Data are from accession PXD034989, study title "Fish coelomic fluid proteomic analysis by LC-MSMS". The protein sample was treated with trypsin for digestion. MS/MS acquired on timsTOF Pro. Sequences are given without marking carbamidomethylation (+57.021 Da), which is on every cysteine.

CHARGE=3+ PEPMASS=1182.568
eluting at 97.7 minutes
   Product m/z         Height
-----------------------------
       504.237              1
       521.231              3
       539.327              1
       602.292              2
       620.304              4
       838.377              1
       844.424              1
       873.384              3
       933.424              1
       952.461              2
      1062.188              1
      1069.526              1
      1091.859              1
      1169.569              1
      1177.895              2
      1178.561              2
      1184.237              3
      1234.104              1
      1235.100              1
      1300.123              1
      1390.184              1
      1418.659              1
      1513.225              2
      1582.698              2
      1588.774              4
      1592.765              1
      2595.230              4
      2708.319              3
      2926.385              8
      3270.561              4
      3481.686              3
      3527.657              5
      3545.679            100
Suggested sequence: FQSSAVM(+15.99)ALQESSEAYLVGLFEDTNLCAIHAK (prob. 90%)
Modified residues: oxidation on M7 | Chemical formula: C155H241N39O52S2 | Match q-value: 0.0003 | Residues whose order the peaks leave open: F1-Q2, S3-A5, S12-A15, Y16-L17, G19-L20, F21-C27, A28-K32
Marked peaks:
- 539.33: y5
- 1418.66: y12
- 1588.77: y14
- 844.42: y15^2
- 1169.57: y21^2
- 1234.10: y22^2
- 2595.23: y23
- 2708.32: y24
- 1390.18: y25^2
- 2926.39: y26
- 1513.23: y27^2
- 3270.56: y30
- 521.23: b5
- 620.30: b6
- 838.38: b8
- 1582.70: b15
- 602.29: b6-H2O
- 3545.68: p